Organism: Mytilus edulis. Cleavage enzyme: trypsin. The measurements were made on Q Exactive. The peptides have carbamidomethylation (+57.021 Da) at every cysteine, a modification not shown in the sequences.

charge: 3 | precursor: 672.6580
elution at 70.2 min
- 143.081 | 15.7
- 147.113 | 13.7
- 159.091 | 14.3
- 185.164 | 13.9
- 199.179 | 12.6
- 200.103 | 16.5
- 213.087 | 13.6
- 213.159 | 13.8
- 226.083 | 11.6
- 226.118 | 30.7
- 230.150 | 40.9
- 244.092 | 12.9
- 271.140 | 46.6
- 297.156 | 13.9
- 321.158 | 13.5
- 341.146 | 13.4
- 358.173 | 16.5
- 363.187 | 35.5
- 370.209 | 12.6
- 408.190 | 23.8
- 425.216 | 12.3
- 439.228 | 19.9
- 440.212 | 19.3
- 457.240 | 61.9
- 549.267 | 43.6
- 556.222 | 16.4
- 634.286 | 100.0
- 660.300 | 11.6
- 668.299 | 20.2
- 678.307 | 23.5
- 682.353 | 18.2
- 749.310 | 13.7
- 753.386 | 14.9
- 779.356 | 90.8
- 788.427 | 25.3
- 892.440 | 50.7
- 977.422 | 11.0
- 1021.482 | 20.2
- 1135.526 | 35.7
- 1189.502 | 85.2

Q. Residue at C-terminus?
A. The residue is lysine (K).

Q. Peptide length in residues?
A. Its length is 17 residues.

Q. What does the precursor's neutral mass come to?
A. It comes to 2014.952 Da, via (m/z − 1.00728) × 3.

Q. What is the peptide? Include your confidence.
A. NDKVPQAQNEITEWSEK
Est. probability: 0.99
Could also be: none in contention

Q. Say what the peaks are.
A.
ion	m/z
y1	147.113
y3	363.187
y4	549.267
y5	678.307
y6	779.356
y7	892.440
y8	1021.482
y9	1135.526
b3	358.173
b4	457.240
b6	682.353
b7	753.386
y5-18	660.300
b3-17	341.146
b4-18	439.228
b4-17	440.212
int QA	200.103
int NE-18	226.083
int PQ	226.118
int NE	244.092
int PQA	297.156
int PQAQ	425.216
int PQAQNE	668.299
imm(W)	159.091

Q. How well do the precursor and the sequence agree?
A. The computed m/z is 672.6605; the error is therefore -3.7 ppm.